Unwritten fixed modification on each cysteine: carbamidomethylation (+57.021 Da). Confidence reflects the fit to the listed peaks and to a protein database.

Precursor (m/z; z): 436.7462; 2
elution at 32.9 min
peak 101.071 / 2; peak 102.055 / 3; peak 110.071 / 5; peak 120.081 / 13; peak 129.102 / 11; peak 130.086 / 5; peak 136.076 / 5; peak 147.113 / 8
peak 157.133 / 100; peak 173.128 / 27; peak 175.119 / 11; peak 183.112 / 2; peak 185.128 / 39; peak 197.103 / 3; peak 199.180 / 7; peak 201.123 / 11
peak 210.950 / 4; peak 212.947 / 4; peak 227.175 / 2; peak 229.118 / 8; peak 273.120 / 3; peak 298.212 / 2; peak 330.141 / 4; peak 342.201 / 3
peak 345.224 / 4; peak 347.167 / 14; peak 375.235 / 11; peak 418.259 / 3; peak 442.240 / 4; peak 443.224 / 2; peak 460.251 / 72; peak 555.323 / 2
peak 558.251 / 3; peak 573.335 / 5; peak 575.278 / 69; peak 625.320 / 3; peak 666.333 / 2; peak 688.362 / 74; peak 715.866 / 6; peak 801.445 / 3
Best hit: ALLDIGRD
Estimated probability: 99%
Modifications: none
Cleavages seen: 5 of 7
Neutral mass: 871.478 Da
Peptide ends: one end was not made by the enzyme
Order not shown by the fragments: G6-D8
Peak labels: [(157.133, "a2"), (185.128, "b2"), (199.180, "int. LL-CO"), (201.123, "int. LD-CO"), (227.175, "int. LL"), (229.118, "int. LD"), (273.120, "y2-NH3"), (298.212, "b3"), (330.141, "y3-NH3"), (342.201, "int. LLD"), (347.167, "y3"), (442.240, "y4-H2O"), (443.224, "y4-NH3"), (460.251, "y4"), (558.251, "y5-NH3"), (575.278, "y5"), (688.362, "y6"), (801.445, "y7")]

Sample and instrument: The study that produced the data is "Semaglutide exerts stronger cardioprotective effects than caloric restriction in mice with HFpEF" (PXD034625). The sample originates from Mus musculus. Peptides were generated by digestion with trypsin. Fragmentation | HCD.